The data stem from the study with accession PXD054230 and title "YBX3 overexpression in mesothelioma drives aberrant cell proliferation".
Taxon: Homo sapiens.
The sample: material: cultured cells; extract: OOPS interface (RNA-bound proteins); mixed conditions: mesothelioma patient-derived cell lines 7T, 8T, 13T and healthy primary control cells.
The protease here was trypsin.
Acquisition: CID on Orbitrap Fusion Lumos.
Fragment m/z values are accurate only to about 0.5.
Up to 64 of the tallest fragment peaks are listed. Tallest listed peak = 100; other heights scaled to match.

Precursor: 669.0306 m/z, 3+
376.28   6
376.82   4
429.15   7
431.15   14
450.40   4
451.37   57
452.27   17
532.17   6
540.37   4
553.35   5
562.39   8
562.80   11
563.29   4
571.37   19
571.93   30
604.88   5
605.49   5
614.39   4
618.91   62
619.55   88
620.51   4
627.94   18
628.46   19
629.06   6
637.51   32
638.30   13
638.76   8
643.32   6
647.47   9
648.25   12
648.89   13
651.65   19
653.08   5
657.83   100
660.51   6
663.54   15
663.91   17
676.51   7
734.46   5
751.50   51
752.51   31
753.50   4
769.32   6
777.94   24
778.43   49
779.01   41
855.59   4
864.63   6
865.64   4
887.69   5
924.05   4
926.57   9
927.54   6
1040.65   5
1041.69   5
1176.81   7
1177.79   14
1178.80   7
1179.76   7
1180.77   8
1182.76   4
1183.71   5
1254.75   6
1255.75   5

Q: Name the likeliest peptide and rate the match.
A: {"(tmtpro)-NLC(cam)YANTINWK(tmtpro)": "high"}

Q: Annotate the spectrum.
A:
  451.37 y1
  452.27 y1+i
  540.37 y6^2
  571.37 b7^2
  618.91 b8-H2O^2
  627.94 b8^2
  637.51 y2
  657.83 y8^2
  734.46 y3-NH3
  751.50 y3
  752.51 y3+i
  777.94 b10^2
  855.59 b4
  864.63 y4
  865.64 y4+i
  926.57 b5
  927.54 b5+i
  1040.65 b6
  1254.75 b8
  1255.75 b8+i

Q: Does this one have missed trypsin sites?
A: It has none.